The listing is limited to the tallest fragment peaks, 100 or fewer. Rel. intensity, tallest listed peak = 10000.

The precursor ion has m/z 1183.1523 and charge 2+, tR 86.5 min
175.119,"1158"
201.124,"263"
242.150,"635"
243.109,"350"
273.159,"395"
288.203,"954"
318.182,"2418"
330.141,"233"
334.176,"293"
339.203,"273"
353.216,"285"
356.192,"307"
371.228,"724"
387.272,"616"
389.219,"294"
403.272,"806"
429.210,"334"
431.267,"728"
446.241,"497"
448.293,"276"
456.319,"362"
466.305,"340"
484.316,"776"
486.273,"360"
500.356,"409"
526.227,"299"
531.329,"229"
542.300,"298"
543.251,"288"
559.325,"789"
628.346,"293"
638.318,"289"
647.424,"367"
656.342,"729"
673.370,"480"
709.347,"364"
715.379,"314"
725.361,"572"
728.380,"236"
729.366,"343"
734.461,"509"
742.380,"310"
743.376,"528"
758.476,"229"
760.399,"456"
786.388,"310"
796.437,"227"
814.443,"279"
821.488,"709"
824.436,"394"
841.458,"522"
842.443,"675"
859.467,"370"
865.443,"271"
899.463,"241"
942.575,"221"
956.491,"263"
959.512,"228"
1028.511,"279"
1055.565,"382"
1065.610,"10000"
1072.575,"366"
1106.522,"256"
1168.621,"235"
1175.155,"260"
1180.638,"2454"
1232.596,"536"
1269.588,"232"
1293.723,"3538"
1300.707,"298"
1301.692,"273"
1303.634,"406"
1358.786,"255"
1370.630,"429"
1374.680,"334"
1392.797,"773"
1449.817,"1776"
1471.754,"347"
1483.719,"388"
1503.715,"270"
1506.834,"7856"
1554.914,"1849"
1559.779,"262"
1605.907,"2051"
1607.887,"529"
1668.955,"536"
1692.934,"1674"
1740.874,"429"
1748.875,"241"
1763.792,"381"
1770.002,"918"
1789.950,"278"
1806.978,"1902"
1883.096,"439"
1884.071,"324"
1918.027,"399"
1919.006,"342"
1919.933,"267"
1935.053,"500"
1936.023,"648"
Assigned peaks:
- 175.119: y1 +R
- 288.203: y2 +L
- 387.272: y3 +V
- 500.356: y4 +L
- 647.424: y5 +F
- 734.461: y6 +S
- 821.488: y7 +S
- 1065.610: y9 +PF
- 1180.638: y10 +D
- 1293.723: y11 +L
- 1392.797: y12 +V
- 1449.817: y13 +G
- 1506.834: y14 +G
- 1605.907: y15 +V
- 1692.934: y16 +S
- 1806.978: y17 +N
- 1935.053: y18 +Q
- 318.182: b3 +LGF
- 431.267: b4 +L
- 559.325: b5 +Q
- 673.370: b6 +N
- 760.399: b7 +S
- 859.467: b8 +V
- 1072.575: b11 +GGV
- 1789.950: y17-17
- 959.512: y18-17^2
- 542.300: b5-17
- 656.342: b6-17
- 743.376: b7-17
- 841.458: b8-18
- 842.443: b8-17
- 899.463: b9-17
- 956.491: b10-17
- 403.272: a4
- 531.329: a5
- 242.150: internal LQ
- 243.109: internal QN
- 330.141: internal QNS
- 356.192: internal LQN
- 389.219: internal FLQ
- 429.210: internal QNSV
- 446.241: internal GFLQ
Proposed peptide: LGFLQNSVGGVLDPFSSFLVLR (0.99)
PTMs: none
Elemental formula: C111H173N27O30
Calculated mass: 2364.2842 Da
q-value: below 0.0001
Taxon: Photorhabdus laumondii
Precursor neutral mass: 2364.290 Da

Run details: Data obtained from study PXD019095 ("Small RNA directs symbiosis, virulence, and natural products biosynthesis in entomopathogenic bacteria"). Species sampled: Photorhabdus laumondii. Enzyme used for proteolysis: trypsin. Recorded on Q Exactive.